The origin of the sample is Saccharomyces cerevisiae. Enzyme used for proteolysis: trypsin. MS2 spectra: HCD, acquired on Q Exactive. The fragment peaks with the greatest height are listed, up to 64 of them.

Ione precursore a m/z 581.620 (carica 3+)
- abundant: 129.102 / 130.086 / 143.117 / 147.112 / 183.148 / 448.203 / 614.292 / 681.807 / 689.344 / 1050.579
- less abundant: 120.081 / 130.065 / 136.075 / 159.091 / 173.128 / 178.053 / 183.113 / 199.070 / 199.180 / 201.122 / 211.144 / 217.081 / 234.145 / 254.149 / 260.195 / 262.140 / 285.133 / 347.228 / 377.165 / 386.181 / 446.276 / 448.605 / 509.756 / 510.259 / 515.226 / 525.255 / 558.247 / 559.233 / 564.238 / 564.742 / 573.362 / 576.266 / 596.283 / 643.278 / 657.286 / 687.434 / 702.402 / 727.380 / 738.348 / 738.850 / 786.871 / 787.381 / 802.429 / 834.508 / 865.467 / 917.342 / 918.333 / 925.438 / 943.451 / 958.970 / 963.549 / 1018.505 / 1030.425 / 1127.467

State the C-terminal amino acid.
Lysine, written K.

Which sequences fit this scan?
GIPLNDDDRWDWLK (confidence 99%)

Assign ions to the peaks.
- y1, 147.112
- y2, 260.195
- y3, 446.276
- y7, 1018.505
- y7++, 509.756
- y10++, 681.807
- y11++, 738.348
- y12++, 786.871
- y1-H2O, 129.102
- y1-NH3, 130.086
- a2, 143.117
- W immonium, 159.091
- y7++ iso1, 510.259
- y11++ iso1, 738.850
Likely interfering peptide: LSEFNLLLSK (2+), giving b2 201.122, y2 234.145, y3 347.228, y6 687.434, y7 834.508, y8 963.549, y9 1050.579